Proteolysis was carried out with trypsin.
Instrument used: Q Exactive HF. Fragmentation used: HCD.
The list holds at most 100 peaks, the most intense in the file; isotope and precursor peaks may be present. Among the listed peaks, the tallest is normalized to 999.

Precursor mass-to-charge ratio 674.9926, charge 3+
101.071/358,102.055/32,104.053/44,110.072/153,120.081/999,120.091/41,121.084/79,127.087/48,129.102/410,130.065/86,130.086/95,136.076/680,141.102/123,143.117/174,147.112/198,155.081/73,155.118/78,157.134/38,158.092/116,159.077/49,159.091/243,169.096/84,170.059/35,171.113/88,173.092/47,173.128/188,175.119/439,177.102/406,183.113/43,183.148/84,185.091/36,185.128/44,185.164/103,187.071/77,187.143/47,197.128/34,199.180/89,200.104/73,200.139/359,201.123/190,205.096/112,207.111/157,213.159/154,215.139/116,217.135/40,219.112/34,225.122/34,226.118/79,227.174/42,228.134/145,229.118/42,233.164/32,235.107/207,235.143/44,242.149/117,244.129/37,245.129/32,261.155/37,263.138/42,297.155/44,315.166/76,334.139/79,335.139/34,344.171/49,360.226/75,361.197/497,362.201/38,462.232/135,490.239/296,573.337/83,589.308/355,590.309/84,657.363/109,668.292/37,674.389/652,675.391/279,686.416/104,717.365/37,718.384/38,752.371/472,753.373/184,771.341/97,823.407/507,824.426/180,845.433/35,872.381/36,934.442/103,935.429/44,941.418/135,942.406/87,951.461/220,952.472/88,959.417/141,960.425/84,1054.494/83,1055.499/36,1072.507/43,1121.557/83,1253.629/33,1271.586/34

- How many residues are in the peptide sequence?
  Its length is 17 residues.

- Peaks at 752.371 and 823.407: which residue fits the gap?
  Observed difference: 71.036. Matching residue: alanine (A). Residue mass: 71.037.

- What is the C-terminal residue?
  R, arginine.

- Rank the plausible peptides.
  GFNSDHLTSLQAYVEWR [very high]

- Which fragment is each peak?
  - 175.119: y1 +R
- 361.197: y2 +W
- 490.239: y3 +E
- 589.308: y4 +V
- 752.371: y5 +Y
- 823.407: y6 +A
- 951.461: y7 +Q
- 205.096: b2 +GF
- 771.341: b7
- 872.381: b8 +T
- 959.417: b9 +S
- 1072.507: b10 +L
- 1271.586: b12 +QA
- 158.092: y1-NH3
- 344.171: y2-NH3
- 934.442: y7-NH3
- 941.418: b9-H2O
- 1054.494: b10-H2O
- 177.102: a2
- 173.128: internal SL-CO
- 183.113: internal SL-H2O
- 187.143: internal LT-CO
- 197.128: internal LT-H2O
- 200.104: internal QA
- 201.123: internal SL
- 207.111: internal AY-CO
- 215.139: internal LT
- 229.118: internal VE
- 235.107: internal AY
- 235.143: internal YV-CO
- 242.149: internal LQ
- 263.138: internal YV
- 462.232: internal QAYV
- 101.071: imm(Q)
- 102.055: imm(E)
- 110.072: imm(H)
- 120.081: imm(F)
- 136.076: imm(Y)
- 159.091: imm(W)
- 121.084: imm(F)+i
- 362.201: y2+i
- 590.309: y4+i
- 753.373: y5+i
- 952.472: y7+i
- 960.425: b9+i
- 1055.499: b10-H2O+i

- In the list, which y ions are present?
  y1, y2, y3, y4, y5, y6 and y7.